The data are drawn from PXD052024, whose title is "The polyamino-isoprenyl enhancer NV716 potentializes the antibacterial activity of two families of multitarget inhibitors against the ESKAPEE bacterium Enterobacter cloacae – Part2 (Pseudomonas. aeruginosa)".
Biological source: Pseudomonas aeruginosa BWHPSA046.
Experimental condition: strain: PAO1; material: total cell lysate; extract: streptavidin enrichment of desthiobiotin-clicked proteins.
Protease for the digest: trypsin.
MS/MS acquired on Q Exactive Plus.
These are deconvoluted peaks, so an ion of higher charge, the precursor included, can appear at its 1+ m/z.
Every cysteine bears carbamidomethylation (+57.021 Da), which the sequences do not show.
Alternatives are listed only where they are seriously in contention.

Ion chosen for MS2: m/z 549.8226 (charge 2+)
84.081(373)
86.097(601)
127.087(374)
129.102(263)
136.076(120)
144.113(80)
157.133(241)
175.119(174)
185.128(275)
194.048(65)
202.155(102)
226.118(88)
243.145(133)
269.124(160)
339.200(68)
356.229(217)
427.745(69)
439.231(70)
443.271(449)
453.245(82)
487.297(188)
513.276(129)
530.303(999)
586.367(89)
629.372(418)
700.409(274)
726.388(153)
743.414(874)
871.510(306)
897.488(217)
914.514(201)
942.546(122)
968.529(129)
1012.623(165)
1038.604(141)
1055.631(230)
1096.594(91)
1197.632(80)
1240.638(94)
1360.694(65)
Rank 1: RGGEVLALAGR [about even]; alternatively IAGGLREAGVR [less likely]
Another sequence also explains some of the peaks.
Fragment annotation, assuming the first:
84.081(373) (?)
86.097(601) (Imm-L/I)
127.087(374) (?)
129.102(263) (?)
136.076(120) (?)
144.113(80) (?)
157.133(241) (?)
175.119(174) (y1)
185.128(275) (?)
194.048(65) (?)
202.155(102) (?)
226.118(88) (?)
243.145(133) (?)
269.124(160) (?)
339.200(68) (?)
356.229(217) (?)
427.745(69) (?)
439.231(70) (?)
443.271(449) (?)
453.245(82) (?)
487.297(188) (y5)
513.276(129) (?)
530.303(999) (?)
586.367(89) (?)
629.372(418) (?)
700.409(274) (?)
726.388(153) (?)
743.414(874) (?)
871.510(306) (?)
897.488(217) (?)
914.514(201) (?)
942.546(122) (y10)
968.529(129) (?)
1012.623(165) (?)
1038.604(141) (?)
1055.631(230) (?)
1096.594(91) (?)
1197.632(80) (?)
1240.638(94) (?)
1360.694(65) (?)